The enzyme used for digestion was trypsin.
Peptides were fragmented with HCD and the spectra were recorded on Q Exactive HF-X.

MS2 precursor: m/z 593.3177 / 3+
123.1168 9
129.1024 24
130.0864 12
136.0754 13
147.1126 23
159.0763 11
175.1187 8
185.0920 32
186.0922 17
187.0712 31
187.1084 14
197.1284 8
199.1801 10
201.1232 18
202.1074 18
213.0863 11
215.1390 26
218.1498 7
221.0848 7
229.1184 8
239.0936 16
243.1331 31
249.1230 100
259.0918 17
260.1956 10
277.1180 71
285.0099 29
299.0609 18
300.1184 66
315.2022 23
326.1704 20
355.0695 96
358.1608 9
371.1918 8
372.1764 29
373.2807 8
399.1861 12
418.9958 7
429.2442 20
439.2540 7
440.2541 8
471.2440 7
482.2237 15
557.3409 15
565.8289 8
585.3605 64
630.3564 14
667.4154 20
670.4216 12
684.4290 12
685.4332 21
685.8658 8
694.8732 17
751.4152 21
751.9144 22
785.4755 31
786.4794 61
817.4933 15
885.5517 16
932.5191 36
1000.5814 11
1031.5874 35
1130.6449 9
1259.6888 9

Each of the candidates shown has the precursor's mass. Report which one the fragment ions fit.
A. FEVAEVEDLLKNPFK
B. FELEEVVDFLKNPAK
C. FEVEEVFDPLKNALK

Best fit: B
The counts of b and y ions that match are 3 for A, 16 for B and 4 for C.

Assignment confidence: 0.99
Assignments:
| m/z | ion |
|---|---|
| 129.1024 | y1-18 |
| 130.0864 | y1-17 |
| 147.1126 | y1 |
| 201.1232 | y2-17 |
| 218.1498 | y2 |
| 249.1230 | a2 |
| 277.1180 | b2 |
| 315.2022 | y3 |
| 358.1608 | internal EEV |
| 372.1764 | internal ELE |
| 429.2442 | y4 |
| 471.2440 | internal LEEV |
| 557.3409 | y5 |
| 565.8289 | y10^2+ |
| 630.3564 | y11^2+ |
| 670.4216 | y6 |
| 685.8658 | y12-18^2+ |
| 694.8732 | y12^2+ |
| 751.4152 | y13^2+ |
| 751.9144 | y13^2+ iso1 |
| 817.4933 | y7 |
| 932.5191 | y8 |
| 1031.5874 | y9 |
| 1130.6449 | y10 |
| 1259.6888 | y11 |